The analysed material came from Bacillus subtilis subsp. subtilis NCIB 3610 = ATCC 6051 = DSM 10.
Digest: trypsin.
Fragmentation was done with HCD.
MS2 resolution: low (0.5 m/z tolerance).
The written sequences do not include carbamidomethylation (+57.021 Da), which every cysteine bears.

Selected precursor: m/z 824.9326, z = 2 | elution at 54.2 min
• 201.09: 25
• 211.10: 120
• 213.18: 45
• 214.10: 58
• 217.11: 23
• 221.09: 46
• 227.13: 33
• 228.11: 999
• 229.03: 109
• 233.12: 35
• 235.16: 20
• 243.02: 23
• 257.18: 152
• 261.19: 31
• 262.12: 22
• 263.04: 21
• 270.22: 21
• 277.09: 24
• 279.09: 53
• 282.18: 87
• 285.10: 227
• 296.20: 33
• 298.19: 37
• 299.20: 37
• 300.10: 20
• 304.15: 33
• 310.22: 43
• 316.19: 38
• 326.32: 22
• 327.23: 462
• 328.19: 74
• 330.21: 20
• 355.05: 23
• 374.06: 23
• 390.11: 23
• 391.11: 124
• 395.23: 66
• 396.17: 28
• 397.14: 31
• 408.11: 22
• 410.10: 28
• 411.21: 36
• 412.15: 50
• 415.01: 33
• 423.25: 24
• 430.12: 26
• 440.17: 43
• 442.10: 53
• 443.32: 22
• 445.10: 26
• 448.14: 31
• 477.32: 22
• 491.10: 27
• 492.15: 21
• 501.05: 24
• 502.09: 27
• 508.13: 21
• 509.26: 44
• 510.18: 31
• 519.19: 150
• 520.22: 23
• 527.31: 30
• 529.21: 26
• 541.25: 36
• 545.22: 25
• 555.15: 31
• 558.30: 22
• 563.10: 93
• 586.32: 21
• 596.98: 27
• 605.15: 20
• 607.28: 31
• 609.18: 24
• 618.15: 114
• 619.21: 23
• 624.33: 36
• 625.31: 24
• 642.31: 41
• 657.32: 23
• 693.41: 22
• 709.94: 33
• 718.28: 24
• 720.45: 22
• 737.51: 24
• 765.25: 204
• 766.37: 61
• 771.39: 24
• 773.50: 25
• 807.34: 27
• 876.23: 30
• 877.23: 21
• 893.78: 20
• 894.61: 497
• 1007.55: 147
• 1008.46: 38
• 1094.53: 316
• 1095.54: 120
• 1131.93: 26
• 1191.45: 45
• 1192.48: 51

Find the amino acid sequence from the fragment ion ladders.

The precursor ion at m/z 824.9326 carries charge 2+, so its neutral mass is 1647.851 Da.

We read the y series from the C-terminus, starting from water plus a proton (19.018):
y2 304.15: +285.13 = a gap that may be E + R, or V + W (this step gives no order)
y3 391.11: +86.96 = S
y4 519.19: +128.08 = K/Q
y5 618.15: +98.96 = V
y6 765.25: +147.10 = F
y7 894.61: +129.36 = E
y8 1007.55: +112.94 = L/I
y9 1094.53: +86.98 = S
Delta mass, final y ion to intact peptide (MH+): 554.33 = an unread stretch

b ions in order from the N-terminus, measured from a proton (1.007):
b2 228.11: +227.10 = a gap that may be A + R, or K/Q + V, or L/I + N (this step gives no order)
b3 327.23: +99.12 = V
b4 440.17: +112.94 = L/I
b5 555.15: +114.98 = D
b6 642.31: +87.16 = S

From these steps alone: <227.10>VLDSLEFV(K/Q)S<285.13>. L stands for leucine or isoleucine, which have the same mass.

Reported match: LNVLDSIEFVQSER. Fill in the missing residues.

The gap of 227.10 is LN, calculated 227.127.
The gap of 285.13 is ER, calculated 285.144.
Its calculated mass is 1647.847 Da, and the precursor gives 1647.851.

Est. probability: 99%
Fragment ions: 228.11 is b2; 894.61 is y7; 327.23 is b3; 1094.53 is y9; 765.25 is y6; 519.19 is y4; 1007.55 is y8; 391.11 is y3; 211.10 is b2-NH3; 1095.54 is y9 iso1; 618.15 is y5; 766.37 is y6 iso1; 1192.48 is y10-NH3; 440.17 is b4; 310.22 is b3-NH3; 642.31 is b6; 1008.46 is y8 iso1; 624.33 is b6-H2O; 304.15 is y2; 555.15 is b5; 527.31 is a5; 423.25 is b4-NH3; 520.22 is y4 iso1; 619.21 is y5 iso1